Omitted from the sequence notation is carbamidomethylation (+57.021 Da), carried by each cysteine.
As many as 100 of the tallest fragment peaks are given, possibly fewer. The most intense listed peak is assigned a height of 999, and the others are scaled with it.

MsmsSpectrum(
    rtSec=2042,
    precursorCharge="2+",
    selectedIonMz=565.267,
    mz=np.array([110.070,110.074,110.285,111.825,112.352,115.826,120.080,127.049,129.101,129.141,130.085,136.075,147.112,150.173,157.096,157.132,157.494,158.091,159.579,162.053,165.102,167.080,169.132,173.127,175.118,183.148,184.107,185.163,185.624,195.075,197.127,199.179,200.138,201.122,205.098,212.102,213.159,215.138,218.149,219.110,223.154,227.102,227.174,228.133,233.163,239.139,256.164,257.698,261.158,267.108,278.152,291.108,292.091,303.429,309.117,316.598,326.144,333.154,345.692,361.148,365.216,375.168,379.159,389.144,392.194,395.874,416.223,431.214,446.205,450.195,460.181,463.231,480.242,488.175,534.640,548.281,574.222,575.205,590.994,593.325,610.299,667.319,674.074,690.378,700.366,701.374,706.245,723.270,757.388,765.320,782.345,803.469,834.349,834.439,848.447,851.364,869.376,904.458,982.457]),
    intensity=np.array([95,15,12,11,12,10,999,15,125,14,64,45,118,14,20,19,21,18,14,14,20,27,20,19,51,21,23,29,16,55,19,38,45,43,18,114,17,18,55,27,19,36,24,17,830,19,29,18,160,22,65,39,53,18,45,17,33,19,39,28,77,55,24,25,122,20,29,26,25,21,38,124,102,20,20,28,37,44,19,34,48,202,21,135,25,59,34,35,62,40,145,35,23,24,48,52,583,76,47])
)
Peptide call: FLSN[Deamidated]GFANMK
Conf.: 0.99
Molecular formula: C51H76N12O15S
Calculated monoisotopic mass: 1128.5274 Da
Intensity explained: 61%
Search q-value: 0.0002
Protein match: ABC transporter related (Fjoh_0257, A5FNC7)
Protein positions: 101-110
Taxon: Flavobacterium johnsoniae
Neutral mass: 1128.519 Da
Stretches of unproven order: none
Assigned peaks:
147.112,y1
278.152,y2
392.194,y3
463.231,y4
610.299,y5
667.319,y6
782.345,y7
869.376,y8
982.457,y9
261.158,b2
129.101,y1-H2O
130.085,y1-NH3
375.168,y3-NH3
446.205,y4-NH3
765.320,y7-NH3
851.364,y8-H2O
233.163,a2
173.127,int(LS-CO)
201.122,int(LS)
205.098,int(GF)
219.110,int(FA)
333.154,int(FAN)
120.080,immonium F

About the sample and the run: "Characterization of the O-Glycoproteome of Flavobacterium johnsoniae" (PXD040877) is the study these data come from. The origin of the sample is Flavobacterium johnsoniae UW101. The sample: strain: UW101; material: soluble fraction; extract: SDS-PAGE gel bands, trypsin digest. The proteins were cleaved with trypsin. Acquisition was done on Orbitrap Fusion Lumos.